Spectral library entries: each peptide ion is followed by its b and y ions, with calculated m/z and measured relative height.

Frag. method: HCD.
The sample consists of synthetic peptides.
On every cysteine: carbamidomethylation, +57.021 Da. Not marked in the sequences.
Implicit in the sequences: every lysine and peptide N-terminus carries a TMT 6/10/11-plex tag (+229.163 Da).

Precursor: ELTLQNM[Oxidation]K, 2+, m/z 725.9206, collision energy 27
359.213 <100> [b1]
376.276 <42> [y1]
472.297 <44> [b2]
523.311 <9> [y2]
573.345 <46> [b3]
637.354 <21> [y3]
686.429 <43> [b4]
765.413 <22> [y4]
814.487 <36> [b5]
878.497 <14> [y5]
928.530 <7> [b6]
979.544 <12> [y6]
1075.566 <8> [b7]

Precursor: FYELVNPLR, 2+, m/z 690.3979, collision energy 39
175.119 <100> [y1]
288.203 <2> [y2]
377.239 <46> [b1]
385.256 <29> [y3]
499.299 <10> [y4]
540.302 <17> [b2]
598.367 <8> [y5]
669.345 <55> [b3]
711.451 <20> [y6]
782.429 <49> [b4]
840.494 <9> [y7]
881.497 <26> [b5]
995.540 <26> [b6]
1003.557 <17> [y8]
1092.593 <2> [b7]

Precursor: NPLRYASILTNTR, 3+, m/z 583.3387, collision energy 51
175.119 <49> [y1]
276.167 <7> [y2]
344.213 <100> [b1]
355.729 <6> [b4^2+]
359.216 <2> [y6^2+]
390.210 <5> [y3]
437.261 <2> [b5^2+]
441.266 <13> [b2]
472.779 <4> [b6^2+]
491.257 <10> [y4]
516.295 <14> [b7^2+]
554.350 <13> [b3]
572.837 <5> [b8^2+]
604.341 <11> [y5]
717.425 <5> [y6]
804.457 <10> [y7]
875.495 <9> [y8]
944.552 <2> [b6]
1031.583 <4> [b7]
1038.558 <7> [y9]

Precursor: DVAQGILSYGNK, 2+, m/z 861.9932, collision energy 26
345.197 <61> [b1]
376.276 <33> [y1]
444.266 <65> [b2]
490.319 <18> [y2]
515.303 <80> [b3]
547.340 <63> [y3]
643.361 <79> [b4]
700.383 <46> [b5]
710.403 <49> [y4]
797.435 <100> [y5]
813.467 <98> [b6]
910.520 <95> [y6]
926.551 <81> [b7]
1013.583 <35> [b8]
1023.604 <24> [y7]
1080.625 <88> [y8]
1176.646 <17> [b9]
1208.684 <49> [y9]
1233.668 <9> [b10]
1279.721 <61> [y10]
1347.711 <21> [b11]
1378.789 <30> [y11]

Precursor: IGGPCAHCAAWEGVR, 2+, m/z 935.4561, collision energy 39
175.119 <100> [y1]
274.187 <9> [y2]
331.209 <72> [y3]
343.254 <75> [b1]
400.276 <44> [b2]
457.297 <38> [b3]
460.251 <8> [y4]
461.742 <27> [b7^2+]
541.757 <30> [b8^2+]
543.251 <4> [y9^2+]
577.276 <17> [b9^2+]
612.794 <9> [b10^2+]
646.331 <16> [y5]
714.381 <43> [b5]
717.368 <20> [y6]
785.418 <69> [b6]
788.405 <24> [y7]
922.477 <21> [b7]
948.436 <30> [y8]
1082.507 <9> [b8]
1085.495 <20> [y9]
1153.544 <8> [b9]
1156.532 <18> [y10]
1224.582 <8> [b10]
1316.562 <5> [y11]
1413.615 <6> [y12]
1470.636 <6> [y13]
1527.658 <24> [y14]
1695.793 <4> [b14]